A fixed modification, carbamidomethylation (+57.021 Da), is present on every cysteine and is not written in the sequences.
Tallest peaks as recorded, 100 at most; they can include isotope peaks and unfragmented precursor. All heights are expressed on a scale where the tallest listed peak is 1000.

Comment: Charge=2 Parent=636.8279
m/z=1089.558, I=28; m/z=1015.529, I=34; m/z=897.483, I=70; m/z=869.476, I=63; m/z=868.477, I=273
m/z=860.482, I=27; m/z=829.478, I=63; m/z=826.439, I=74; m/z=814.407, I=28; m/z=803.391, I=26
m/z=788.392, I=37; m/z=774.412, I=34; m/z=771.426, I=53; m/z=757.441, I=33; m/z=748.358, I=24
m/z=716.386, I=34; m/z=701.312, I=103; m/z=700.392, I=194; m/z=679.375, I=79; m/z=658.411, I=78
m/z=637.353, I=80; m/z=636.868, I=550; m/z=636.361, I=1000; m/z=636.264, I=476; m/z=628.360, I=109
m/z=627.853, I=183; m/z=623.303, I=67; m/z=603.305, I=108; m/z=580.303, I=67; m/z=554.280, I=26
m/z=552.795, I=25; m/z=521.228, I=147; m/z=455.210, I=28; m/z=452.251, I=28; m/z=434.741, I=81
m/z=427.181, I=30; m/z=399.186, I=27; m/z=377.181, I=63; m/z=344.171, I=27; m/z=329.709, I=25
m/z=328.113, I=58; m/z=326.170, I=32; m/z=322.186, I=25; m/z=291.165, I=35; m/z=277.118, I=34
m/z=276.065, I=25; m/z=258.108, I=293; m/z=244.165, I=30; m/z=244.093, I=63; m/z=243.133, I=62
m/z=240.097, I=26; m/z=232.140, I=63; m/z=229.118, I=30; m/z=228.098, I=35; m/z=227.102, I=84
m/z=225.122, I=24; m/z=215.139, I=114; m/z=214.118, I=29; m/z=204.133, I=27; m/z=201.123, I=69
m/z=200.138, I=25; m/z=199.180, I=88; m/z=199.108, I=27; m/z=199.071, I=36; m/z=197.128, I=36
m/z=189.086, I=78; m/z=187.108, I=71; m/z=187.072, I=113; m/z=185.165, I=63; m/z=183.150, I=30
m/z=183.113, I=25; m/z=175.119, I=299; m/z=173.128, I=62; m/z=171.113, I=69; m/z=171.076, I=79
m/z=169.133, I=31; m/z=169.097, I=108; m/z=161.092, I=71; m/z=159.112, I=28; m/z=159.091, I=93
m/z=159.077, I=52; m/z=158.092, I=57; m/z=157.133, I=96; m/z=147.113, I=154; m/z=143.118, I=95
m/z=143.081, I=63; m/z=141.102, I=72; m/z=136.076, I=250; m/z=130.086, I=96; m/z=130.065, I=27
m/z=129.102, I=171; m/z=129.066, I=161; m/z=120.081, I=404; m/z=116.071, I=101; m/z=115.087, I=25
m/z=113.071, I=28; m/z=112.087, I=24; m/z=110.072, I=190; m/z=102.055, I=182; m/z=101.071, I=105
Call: AGEFPAPEVEVK
Probability: 0.99
Modified residues: none; Mass error: +1.2 ppm; Backbone bonds with an ion: 6 of 11; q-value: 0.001; Species: Homo sapiens; Observed mass: 1271.641 Da
Assigned peaks: 147.113 = y1, 700.392 = y6, 771.426 = y7, 868.477 = y8, 434.741 = y8++, 129.066 = b2, 258.108 = b3, 129.102 = y1-H2O, 130.086 = y1-NH3, 240.097 = b3-H2O, 101.071 = a2, 326.170 = int. PEV, 455.210 = int. PEVE, 554.280 = int. PEVEV, 623.303 = int. PAPEVE, 102.055 = imm E, 120.081 = imm F, 869.476 = y8 M+1

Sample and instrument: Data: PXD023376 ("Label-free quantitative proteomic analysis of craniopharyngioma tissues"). Organism: Homo sapiens. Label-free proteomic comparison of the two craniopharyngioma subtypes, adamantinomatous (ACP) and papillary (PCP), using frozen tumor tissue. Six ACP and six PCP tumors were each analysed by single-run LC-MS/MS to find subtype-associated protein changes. Recorded for this sample: material: tumor tissue; clinical group: adamantinomatous craniopharyngioma. The digesting enzyme was trypsin. Fragment spectra were generated by HCD and measured on Q Exactive Plus.